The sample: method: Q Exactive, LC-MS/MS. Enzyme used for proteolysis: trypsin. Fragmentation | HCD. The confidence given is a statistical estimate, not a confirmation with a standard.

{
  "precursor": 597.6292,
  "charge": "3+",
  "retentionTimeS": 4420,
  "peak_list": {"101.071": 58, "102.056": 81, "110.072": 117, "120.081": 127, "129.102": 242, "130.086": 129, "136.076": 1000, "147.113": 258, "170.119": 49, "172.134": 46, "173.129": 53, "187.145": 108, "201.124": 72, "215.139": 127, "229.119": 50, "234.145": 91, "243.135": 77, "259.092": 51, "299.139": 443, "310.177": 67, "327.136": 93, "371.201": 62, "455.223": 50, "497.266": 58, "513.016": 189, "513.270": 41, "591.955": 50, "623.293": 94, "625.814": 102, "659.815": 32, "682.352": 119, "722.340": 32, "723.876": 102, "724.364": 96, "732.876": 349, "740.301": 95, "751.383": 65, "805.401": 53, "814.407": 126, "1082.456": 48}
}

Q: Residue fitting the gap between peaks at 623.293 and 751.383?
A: Spacing 128.090 -> lysine (K), residue mass 128.095.

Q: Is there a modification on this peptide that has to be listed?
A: Yep: deamidation on N11.

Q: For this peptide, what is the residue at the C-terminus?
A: Lysine, i.e. K.

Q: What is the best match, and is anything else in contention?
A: YYTLEEIQKHN(+0.98)HSK - very high

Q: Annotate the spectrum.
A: 147.113 is y1+, 234.145 is y2+, 371.201 is y3+, 623.293 is y5+, 751.383 is y6+, 625.814 is y10++, 682.352 is y11++, 732.876 is y12++, 814.407 is y13++, 327.136 is b2+, 129.102 is y1-H2O+, 130.086 is y1-NH3+, 723.876 is y12-H2O++, 724.364 is y12-NH3++, 805.401 is y13-H2O++, 299.139 is a2+, 591.955 is p-NH3+++, 187.145 is internal TL-CO, 215.139 is internal TL, 243.135 is internal LE, 259.092 is internal EE, 101.071 is imm. Q, 102.056 is imm. E, 110.072 is imm. H, 136.076 is imm. Y

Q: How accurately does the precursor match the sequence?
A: Referenced to the computed m/z of 597.6284, the error is +1.3 ppm.

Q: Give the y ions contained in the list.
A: y1, y2, y3, y5, y6, y10, y11, y12 and y13.

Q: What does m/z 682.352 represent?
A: Assignment for m/z 682.352: y11++, i.e. the last 11 residues (LEEIQKHNHSK), charge 2+.